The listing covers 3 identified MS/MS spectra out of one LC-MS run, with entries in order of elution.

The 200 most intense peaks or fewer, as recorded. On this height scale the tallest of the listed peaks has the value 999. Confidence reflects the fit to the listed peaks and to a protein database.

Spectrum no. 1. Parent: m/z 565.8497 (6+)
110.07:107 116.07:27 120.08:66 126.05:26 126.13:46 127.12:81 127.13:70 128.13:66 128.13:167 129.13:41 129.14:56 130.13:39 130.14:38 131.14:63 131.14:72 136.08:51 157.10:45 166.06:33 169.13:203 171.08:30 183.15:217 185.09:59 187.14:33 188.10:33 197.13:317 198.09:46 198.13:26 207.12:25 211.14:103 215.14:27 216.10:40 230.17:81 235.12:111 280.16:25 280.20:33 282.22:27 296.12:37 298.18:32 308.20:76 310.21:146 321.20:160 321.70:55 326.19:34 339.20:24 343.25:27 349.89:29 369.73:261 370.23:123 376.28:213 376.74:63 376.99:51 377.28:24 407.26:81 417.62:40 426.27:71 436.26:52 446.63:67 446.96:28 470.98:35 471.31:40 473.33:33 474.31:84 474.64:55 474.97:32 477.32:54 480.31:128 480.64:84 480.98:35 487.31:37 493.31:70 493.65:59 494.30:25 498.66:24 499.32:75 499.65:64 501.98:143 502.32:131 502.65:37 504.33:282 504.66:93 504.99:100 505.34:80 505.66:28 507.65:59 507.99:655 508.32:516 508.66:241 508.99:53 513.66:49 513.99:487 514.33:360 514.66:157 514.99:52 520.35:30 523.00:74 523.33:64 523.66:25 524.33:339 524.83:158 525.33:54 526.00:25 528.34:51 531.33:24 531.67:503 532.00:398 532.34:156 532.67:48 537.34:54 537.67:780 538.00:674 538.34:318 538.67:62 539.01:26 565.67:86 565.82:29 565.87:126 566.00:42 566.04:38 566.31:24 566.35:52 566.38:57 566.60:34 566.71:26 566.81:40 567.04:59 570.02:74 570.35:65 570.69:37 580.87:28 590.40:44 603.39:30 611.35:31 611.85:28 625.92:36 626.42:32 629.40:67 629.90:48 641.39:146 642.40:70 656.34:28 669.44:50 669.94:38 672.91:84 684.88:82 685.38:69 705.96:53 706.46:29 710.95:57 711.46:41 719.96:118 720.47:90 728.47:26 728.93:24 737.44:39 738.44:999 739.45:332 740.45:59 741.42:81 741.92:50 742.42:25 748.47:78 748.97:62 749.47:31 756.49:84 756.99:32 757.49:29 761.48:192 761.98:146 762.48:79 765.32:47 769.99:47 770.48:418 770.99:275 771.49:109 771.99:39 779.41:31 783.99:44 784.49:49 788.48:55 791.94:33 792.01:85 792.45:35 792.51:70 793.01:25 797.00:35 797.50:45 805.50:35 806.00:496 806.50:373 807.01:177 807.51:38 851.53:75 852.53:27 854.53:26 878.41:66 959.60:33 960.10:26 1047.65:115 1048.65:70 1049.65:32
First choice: [TMT6plex]-SK[TMT6plex]RPIPISTTAPPIQSPLPVIPHQK[TMT6plex] (confident)
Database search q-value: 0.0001; Measured neutral mass: 3389.055 Da; Order not shown by the fragments: S1-I7, P13-I14, P19-V20
Fragment assignments: 738.44 (y4) | 537.67 (b11+++) | 538.00 (b11+++ isotope) | 806.00 (b11++) | 513.99 (b10+++) | 770.48 (b10++) | 806.50 (b11++ isotope) | 514.33 (b10+++ isotope) | 524.33 (y7++) | 739.45 (y4 isotope) | 538.34 (b11+++ 2nd isotope) | 197.13 (internal PV) | 504.33 (y2) | 770.99 (b10++ isotope) | 369.73 (y4++) | 183.15 (internal PI-CO) | 376.28 (y1) | 169.13 (internal PV-CO) | 761.48 (b10-H2O++) | 807.01 (b11++ 2nd isotope) | 128.13 (tag reporter) | 321.20 (y3++) | 524.83 (y7++ isotope) | 514.66 (b10+++ 2nd isotope) | 641.39 (y3) | 761.98 (b10-H2O++ isotope) | 310.21 (internal LPV) | 480.31 (b9+++) | 370.23 (y4++ isotope) | 719.96 (b9++) | 1047.65 (y7) | 235.12 (internal PH) | 771.49 (b10++ 2nd isotope) | 110.07 (imm. H) | 211.14 (internal PI) | 720.47 (b9++ isotope) | 480.64 (b9+++ isotope) | 672.91 (y10++) | 127.12 (tag reporter) | 230.17 (intact tag) | 407.26 (internal PLPV) | 505.34 (y2 isotope) | 762.48 (b10-H2O++ 2nd isotope) | 308.20 (internal PIP) | 851.53 (y5) | 570.02 (b12+++) | 131.14 (tag reporter) | 426.27 (y5++) | 127.13 (tag reporter) | 642.40 (y3 isotope) | 1048.65 (y7 isotope) | 446.63 (b8+++) | 629.40 (y9++) | 128.13 (tag reporter) | 570.35 (b12+++ isotope) | 131.14 (tag reporter) | 538.67 (b11+++ 3rd isotope) | 185.09 (internal SP) | 740.45 (y4 2nd isotope) | 710.95 (b9-H2O++) | 129.14 (tag reporter) | 321.70 (y3++ isotope) | 525.33 (y7++ 2nd isotope) | 514.99 (b10+++ 3rd isotope) | 436.26 (internal PPIQ) | 669.44 (b8++) | 629.90 (y9++ isotope) | 198.09 (internal QS-H2O) | 126.13 (tag reporter) | 797.50 (b11-H2O++ isotope) | 157.10 (internal SP-CO) | 711.46 (b9-H2O++ isotope) | 129.13 (tag reporter) | 417.62 (b7+++) | 216.10 (internal QS) | 130.13 (tag reporter) | 771.99 (b10++ 3rd isotope) | 130.14 (tag reporter) | 669.94 (b8++ isotope) | 807.51 (b11++ 3rd isotope) | 487.31 (y2-NH3) | 570.69 (b12+++ 2nd isotope) | 625.92 (b7++) | 480.98 (b9+++ 2nd isotope) | 797.00 (b11-H2O++) | 959.60 (b14++) | 188.10 (internal QS-CO) | 298.18 (internal PIS) | 626.42 (b7++ isotope) | 1049.65 (y7 2nd isotope) | 520.35 (internal PLPVI) | 349.89 (y7+++) | 580.87 (y8++) | 446.96 (b8+++ isotope) | 852.53 (y5 isotope) | 960.10 (b14++ isotope) | 854.53 (b12++) | 198.13 (internal PV isotope) | 280.16 (internal PIS-H2O) | 207.12 (internal PH-CO) | 377.28 (y1 isotope) | 339.20 (internal PIQ)

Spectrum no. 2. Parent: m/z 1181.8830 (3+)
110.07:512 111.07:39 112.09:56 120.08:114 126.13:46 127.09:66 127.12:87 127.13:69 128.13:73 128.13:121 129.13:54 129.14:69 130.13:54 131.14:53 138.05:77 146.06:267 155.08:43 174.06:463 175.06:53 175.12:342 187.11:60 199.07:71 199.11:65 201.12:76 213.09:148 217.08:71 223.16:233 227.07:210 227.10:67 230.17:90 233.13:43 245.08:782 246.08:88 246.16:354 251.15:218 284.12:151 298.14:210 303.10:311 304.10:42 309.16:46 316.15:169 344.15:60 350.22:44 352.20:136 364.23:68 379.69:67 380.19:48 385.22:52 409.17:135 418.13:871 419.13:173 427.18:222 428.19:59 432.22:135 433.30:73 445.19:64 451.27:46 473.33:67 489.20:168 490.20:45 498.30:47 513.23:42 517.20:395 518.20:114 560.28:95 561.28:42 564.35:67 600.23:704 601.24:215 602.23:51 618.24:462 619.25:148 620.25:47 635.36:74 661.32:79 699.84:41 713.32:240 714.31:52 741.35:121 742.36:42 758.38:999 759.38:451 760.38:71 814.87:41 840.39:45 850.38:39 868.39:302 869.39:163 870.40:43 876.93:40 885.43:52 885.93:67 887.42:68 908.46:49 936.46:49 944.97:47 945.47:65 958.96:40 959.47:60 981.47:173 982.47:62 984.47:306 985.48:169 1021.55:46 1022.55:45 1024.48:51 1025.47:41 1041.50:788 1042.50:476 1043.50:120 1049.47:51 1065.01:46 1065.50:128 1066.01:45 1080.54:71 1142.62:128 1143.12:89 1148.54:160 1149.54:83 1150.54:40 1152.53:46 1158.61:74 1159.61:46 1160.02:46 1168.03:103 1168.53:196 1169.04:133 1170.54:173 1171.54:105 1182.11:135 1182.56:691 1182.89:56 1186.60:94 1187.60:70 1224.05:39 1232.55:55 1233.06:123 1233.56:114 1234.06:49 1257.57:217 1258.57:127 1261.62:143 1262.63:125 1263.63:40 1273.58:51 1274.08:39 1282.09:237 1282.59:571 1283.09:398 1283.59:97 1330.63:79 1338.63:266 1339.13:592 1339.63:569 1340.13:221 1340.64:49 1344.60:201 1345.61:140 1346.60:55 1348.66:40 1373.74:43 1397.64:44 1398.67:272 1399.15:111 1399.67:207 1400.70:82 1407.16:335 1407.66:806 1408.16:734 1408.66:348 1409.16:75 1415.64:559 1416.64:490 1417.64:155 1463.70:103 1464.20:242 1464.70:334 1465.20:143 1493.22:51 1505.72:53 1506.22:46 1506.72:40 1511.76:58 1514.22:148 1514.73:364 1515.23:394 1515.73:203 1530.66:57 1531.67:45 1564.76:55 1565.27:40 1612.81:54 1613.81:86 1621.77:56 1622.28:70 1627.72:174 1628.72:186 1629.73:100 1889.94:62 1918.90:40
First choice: [Acetyl]-MEDVTLHIVERPYSGFPDASSEGPEPTQGEAR (confident)
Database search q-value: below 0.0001; Measured neutral mass: 3542.627 Da; Order not shown by the fragments: R11-G15, G29-E30
Fragment assignments: 758.38 (y7) | 418.13 (b3) | 1407.66 (y26++ isotope) | 1041.50 (y10) | 245.08 (internal ED) | 1408.16 (y26++ 2nd isotope) | 600.23 (b5-H2O) | 1339.13 (y25++ isotope) | 1282.59 (y24++ isotope) | 1339.63 (y25++ 2nd isotope) | 1415.64 (y14) | 110.07 (imm. H) | 1416.64 (y14 isotope) | 1042.50 (y10 isotope) | 174.06 (b1) | 618.24 (b5) | 759.38 (y7 isotope) | 1283.09 (y24++ 2nd isotope) | 517.20 (b4) | 1515.23 (y28++ 2nd isotope) | 1514.73 (y28++ isotope) | 246.16 (y2) | 1408.66 (y26++ 3rd isotope) | 175.12 (y1) | 1407.16 (y26++) | 1464.70 (y27++ 2nd isotope) | 303.10 (b2) | 984.47 (y9) | 868.39 (b7) | 146.06 (a1) | 1338.63 (y25++) | 1464.20 (y27++ isotope) | 713.32 (b6-H2O) | 1282.09 (y24++) | 223.16 (internal LH-CO) | 1340.13 (y25++ 3rd isotope) | 251.15 (internal LH) | 1257.57 (y12) | 601.24 (b5-H2O isotope) | 298.14 (internal DVT-H2O) | 227.07 (internal ED-H2O) | 1515.73 (y28++ 3rd isotope) | 1344.60 (y13) | 1168.53 (y22++ isotope) | 1628.72 (y16 isotope) | 1627.72 (y16) | 981.47 (b8) | 419.13 (b3 isotope) | 1170.54 (y11) | 316.15 (internal DVT) | 985.48 (y9 isotope) | 489.20 (a4) | 869.39 (b7 isotope) | 1417.64 (y14 2nd isotope) | 284.12 (internal PDA) | 1514.22 (y28++) | 619.25 (b5 isotope) | 213.09 (internal PD) | 1465.20 (y27++ 3rd isotope) | 1345.61 (y13 isotope) | 352.20 (internal TLH) | 432.22 (y4) | 1169.04 (y22++ 2nd isotope) | 1258.57 (y12 isotope) | 1233.06 (y23++ isotope) | 741.35 (y7-NH3) | 128.13 (tag reporter) | 1043.50 (y10 2nd isotope) | 120.08 (imm. F) | 518.20 (b4 isotope) | 1233.56 (y23++ 2nd isotope) | 1171.54 (y11 isotope) | 1463.70 (y27++) | 1168.03 (y22++) | 1629.73 (y16 2nd isotope) | 1283.59 (y24++ 3rd isotope) | 560.28 (y5) | 246.08 (internal ED isotope) | 127.12 (tag reporter) | 661.32 (y6) | 201.12 (internal VT) | 128.13 (tag reporter) | 199.07 (internal SE-H2O) | 760.38 (y7 2nd isotope) | 217.08 (internal SE) | 1080.54 (b9) | 129.14 (tag reporter) | 127.13 (tag reporter) | 364.23 (internal LHI) | 887.42 (y8) | 227.10 (internal PE) | 885.93 (b15++ isotope) | 379.69 (y7++) | 127.09 (internal GP-CO) | 199.11 (internal PT) | 445.19 (internal EDVT) | 982.47 (b8 isotope) | 344.15 (internal EDV) | 959.47 (b16++ isotope) | 1530.66 (y15) | 112.09 (imm. R-NH3) | 1232.55 (y23++) | 1346.60 (y13 2nd isotope) | 130.13 (tag reporter) | 129.13 (tag reporter) | 131.14 (tag reporter) | 1505.72 (y28-NH3++) | 175.06 (b1 isotope) | 385.22 (internal VER) | 885.43 (b15++) | 602.23 (b5-H2O 2nd isotope) | 1273.58 (y24-NH3++) | 1024.48 (y10-NH3) | 1234.06 (y23++ 3rd isotope) | 380.19 (y7++ isotope) | 498.30 (internal IVER) | 620.25 (b5 2nd isotope) | 126.13 (tag reporter) | 1506.22 (y28-NH3++ isotope) | 1152.53 (y11-H2O) | 451.27 (internal VTLH) | 1065.01 (b18++) | 840.39 (a7) | 490.20 (a4 isotope) | 1531.67 (y15 isotope) | 1397.64 (y14-H2O) | 350.22 (internal HIV) | 870.40 (b7 2nd isotope) | 155.08 (internal GP) | 304.10 (b2 isotope) | 561.28 (y5 isotope) | 742.36 (y7-NH3 isotope) | 513.23 (internal PTQGE) | 1025.47 (y10-NH3 isotope) | 1348.66 (b11-NH3) | 958.96 (b16++) | 1506.72 (y28-NH3++ 2nd isotope) | 111.07 (imm. H isotope) | 1224.05 (y23-NH3++) | 1274.08 (y24-NH3++ isotope) | 850.38 (b7-H2O)

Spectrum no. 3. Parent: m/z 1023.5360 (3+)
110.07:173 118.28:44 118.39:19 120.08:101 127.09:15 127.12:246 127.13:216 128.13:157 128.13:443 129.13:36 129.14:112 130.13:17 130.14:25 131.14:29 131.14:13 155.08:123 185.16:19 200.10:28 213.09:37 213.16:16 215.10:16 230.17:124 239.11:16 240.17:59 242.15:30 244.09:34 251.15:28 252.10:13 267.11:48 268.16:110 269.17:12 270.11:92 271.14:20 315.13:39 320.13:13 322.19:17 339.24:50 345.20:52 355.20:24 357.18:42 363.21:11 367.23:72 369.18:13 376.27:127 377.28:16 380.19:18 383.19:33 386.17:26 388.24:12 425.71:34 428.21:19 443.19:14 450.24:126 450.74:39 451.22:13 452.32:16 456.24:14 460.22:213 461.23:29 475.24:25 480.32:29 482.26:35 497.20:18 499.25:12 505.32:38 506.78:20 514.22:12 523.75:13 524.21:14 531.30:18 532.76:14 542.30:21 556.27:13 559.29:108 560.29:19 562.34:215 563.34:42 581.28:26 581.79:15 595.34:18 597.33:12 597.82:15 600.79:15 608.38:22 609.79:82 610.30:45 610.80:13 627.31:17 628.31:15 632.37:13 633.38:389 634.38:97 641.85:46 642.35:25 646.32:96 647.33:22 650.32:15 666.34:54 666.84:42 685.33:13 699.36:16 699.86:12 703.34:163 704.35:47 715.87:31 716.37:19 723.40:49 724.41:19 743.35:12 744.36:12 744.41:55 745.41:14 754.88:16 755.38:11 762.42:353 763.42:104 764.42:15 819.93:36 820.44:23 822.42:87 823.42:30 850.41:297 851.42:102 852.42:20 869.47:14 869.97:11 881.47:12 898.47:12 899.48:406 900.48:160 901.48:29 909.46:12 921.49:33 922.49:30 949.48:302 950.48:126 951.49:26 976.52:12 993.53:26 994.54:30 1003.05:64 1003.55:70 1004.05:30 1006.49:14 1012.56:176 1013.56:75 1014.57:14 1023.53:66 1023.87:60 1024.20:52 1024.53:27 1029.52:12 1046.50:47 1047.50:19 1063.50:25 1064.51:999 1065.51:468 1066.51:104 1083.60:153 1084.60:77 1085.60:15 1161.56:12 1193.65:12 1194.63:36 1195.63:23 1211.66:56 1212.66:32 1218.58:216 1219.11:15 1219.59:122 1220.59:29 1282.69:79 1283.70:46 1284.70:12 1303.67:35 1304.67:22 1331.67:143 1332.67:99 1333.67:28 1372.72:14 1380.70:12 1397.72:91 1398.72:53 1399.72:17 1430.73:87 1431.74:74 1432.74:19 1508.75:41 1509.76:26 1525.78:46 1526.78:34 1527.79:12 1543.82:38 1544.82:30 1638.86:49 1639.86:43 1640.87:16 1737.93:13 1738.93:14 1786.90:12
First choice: [TMT6plex]-DDVSGFVDPGLVLQDAQALHEAGEK[TMT6plex] (confident)
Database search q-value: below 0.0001; Measured neutral mass: 3067.586 Da; Order not shown by the fragments: none
Fragment assignments: 1064.51 (b8) | 1065.51 (b8 isotope) | 128.13 (tag reporter) | 899.48 (y6) | 633.38 (y4) | 762.42 (y5) | 949.48 (b7) | 850.41 (b6) | 127.12 (tag reporter) | 1218.58 (b10) | 127.13 (tag reporter) | 562.34 (y3) | 460.22 (b2) | 1012.56 (y7) | 110.07 (imm. H) | 703.34 (b5) | 900.48 (y6 isotope) | 128.13 (tag reporter) | 1083.60 (y8) | 1331.67 (b11) | 376.27 (y1) | 450.24 (y6++) | 950.48 (b7 isotope) | 230.17 (intact tag) | 155.08 (internal PG) | 1219.59 (b10 isotope) | 129.14 (tag reporter) | 268.16 (internal PGL) | 559.29 (b3) | 763.42 (y5 isotope) | 1066.51 (b8 2nd isotope) | 851.42 (b6 isotope) | 120.08 (imm. F) | 1332.67 (b11 isotope) | 634.38 (y4 isotope) | 646.32 (b4) | 270.11 (internal DPG) | 1397.72 (y11) | 1430.73 (b12) | 822.42 (a6) | 1282.69 (y10) | 1084.60 (y8 isotope) | 1013.56 (y7 isotope) | 1431.74 (b12 isotope) | 367.23 (internal PGLV) | 1003.55 (y17++ isotope) | 1023.53 (precursor+++) | 1003.05 (y17++) | 1023.87 (precursor+++ isotope) | 1211.66 (y9) | 744.41 (y5-H2O) | 1398.72 (y11 isotope) | 1024.20 (precursor+++ 2nd isotope) | 345.20 (b1) | 1638.86 (y13) | 267.11 (internal HE) | 704.35 (b5 isotope) | 1046.50 (b8-H2O) | 1525.78 (y12) | 641.85 (y10++) | 1283.70 (y10 isotope) | 1639.86 (y13 isotope) | 563.34 (y3 isotope) | 357.18 (internal LQD) | 1508.75 (y12-NH3) | 315.13 (internal QDA) | 450.74 (y6++ isotope) | 1543.82 (b13) | 505.32 (y2) | 213.09 (internal DP) | 1194.63 (y9-NH3) | 129.13 (tag reporter) | 819.93 (y13++) | 1303.67 (a11) | 1526.78 (y12 isotope) | 244.09 (internal QD) | 921.49 (a7) | 383.19 (internal DPGL) | 1212.66 (y9 isotope) | 823.42 (a6 isotope) | 922.49 (a7 isotope) | 242.15 (internal LQ) | 1544.82 (b13 isotope) | 1004.05 (y17++ 2nd isotope) | 901.48 (y6 2nd isotope) | 480.32 (internal PGLVL) | 1220.59 (b10 2nd isotope) | 131.14 (tag reporter) | 461.23 (b2 isotope) | 1333.67 (b11 2nd isotope) | 251.15 (internal LH) | 200.10 (internal AQ) | 1024.53 (precursor+++ 3rd isotope) | 951.49 (b7 2nd isotope) | 386.17 (internal DAQA) | 1509.76 (y12-NH3 isotope) | 130.14 (tag reporter) | 642.35 (y10++ isotope) | 1195.63 (y9-NH3 isotope) | 820.44 (y13++ isotope) | 608.38 (internal PGLVLQ) | 1304.67 (a11 isotope) | 647.33 (b4 isotope) | 542.30 (y8++) | 271.14 (internal AQA) | 506.78 (y7++) | 852.42 (b6 2nd isotope) | 560.29 (b3 isotope) | 185.16 (internal LV-CO) | 1047.50 (b8-H2O isotope) | 1432.74 (b12 2nd isotope) | 428.21 (internal LQDA) | 380.19 (internal LHE) | 531.30 (a3) | 322.19 (internal ALH) | 130.13 (tag reporter) | 1399.72 (y11 2nd isotope) | 213.16 (internal LV) | 754.88 (y12-NH3++) | 215.10 (internal DV) | 239.11 (internal HE-CO) | 377.28 (y1 isotope) | 699.36 (y11++) | 1640.87 (y13 2nd isotope) | 1085.60 (y8 2nd isotope) | 597.82 (y9-NH3++) | 127.09 (internal PG-CO) | 764.42 (y5 2nd isotope) | 1014.57 (y7 2nd isotope) | 443.19 (internal QDAQ) | 869.47 (y14++) | 456.24 (internal VLQD) | 745.41 (y5-H2O isotope) | 1738.93 (y14 isotope) | 1737.93 (y14) | 685.33 (b5-H2O) | 131.14 (tag reporter) | 369.18 (internal VDPG) | 1786.90 (b15) | 1527.79 (y12 2nd isotope) | 1193.65 (y9-H2O) | 1161.56 (b9) | 1380.70 (y11-NH3) | 881.47 (y6-H2O) | 1284.70 (y10 2nd isotope) | 699.86 (y11++ isotope) | 597.33 (y9-H2O++) | 269.17 (internal PGL isotope) | 869.97 (y14++ isotope) | 755.38 (y12-NH3++ isotope)

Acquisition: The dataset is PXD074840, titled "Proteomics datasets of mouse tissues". Derived from Mus musculus. Tissue lysis in RIPA, acetone precipitation, trypsin digestion, TMT11plex labelling, ZIC-HILIC glycopeptide enrichment; Vanquish Neo nanoLC, Orbitrap Exploris 240, DDA stepped HCD. Recorded for this sample: strain: C57BL/6N; sex: male and female mixed in TMT set. Digestion was done with trypsin. Precursors were fragmented using HCD; instrument: Orbitrap Exploris 240.